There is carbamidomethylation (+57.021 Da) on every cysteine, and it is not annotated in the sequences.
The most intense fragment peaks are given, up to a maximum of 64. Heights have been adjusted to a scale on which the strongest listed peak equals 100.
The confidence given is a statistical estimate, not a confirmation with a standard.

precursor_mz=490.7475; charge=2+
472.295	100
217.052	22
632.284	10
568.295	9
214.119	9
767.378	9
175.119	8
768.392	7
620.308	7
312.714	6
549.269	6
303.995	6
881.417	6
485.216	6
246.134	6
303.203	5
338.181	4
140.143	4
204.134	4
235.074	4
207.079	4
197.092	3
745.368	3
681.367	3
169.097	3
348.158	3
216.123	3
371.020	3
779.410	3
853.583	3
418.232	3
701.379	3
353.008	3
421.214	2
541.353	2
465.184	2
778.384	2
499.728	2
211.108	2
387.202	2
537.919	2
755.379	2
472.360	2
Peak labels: y2+ +GK = 204.134; y3+ +V = 303.203; y4+ +D = 418.232; y5+ +M = 549.269; y6+ +A = 620.308; y7+ +F = 767.378; y8+ +N = 881.417; b2+ +VN = 214.119; b2-NH3+ = 197.092
First choice: VNFAMDVGK
Posterior probability: 0.99
Modifications: none
Formula: C43H69N11O13S
Monoisotopic mass: 979.4797 Da
Cleavages seen: 7 of 8
Precursor neutral mass: 979.480 Da
Order not shown by the fragments: G8-K9
Probably co-isolated: M[Oxidation]SLFM[Oxidation]YR (2+), giving y1+ = 175.119; b2+ = 235.074; y2+ = 338.181; b3+ = 348.158; y3+ = 485.216; y4+ = 632.284; y5+ = 745.368

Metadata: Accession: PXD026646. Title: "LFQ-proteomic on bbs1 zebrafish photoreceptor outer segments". In terms of species, the sample is from Danio rerio. Sample details: material: photoreceptor outer segments (retina); genotype: wild type sibling; time: adult, 5 months; extract: sucrose gradient enriched outer segments. Digestion protease: trypsin. The peptide ions were fragmented by HCD; the mass spectrometer was Q Exactive HF.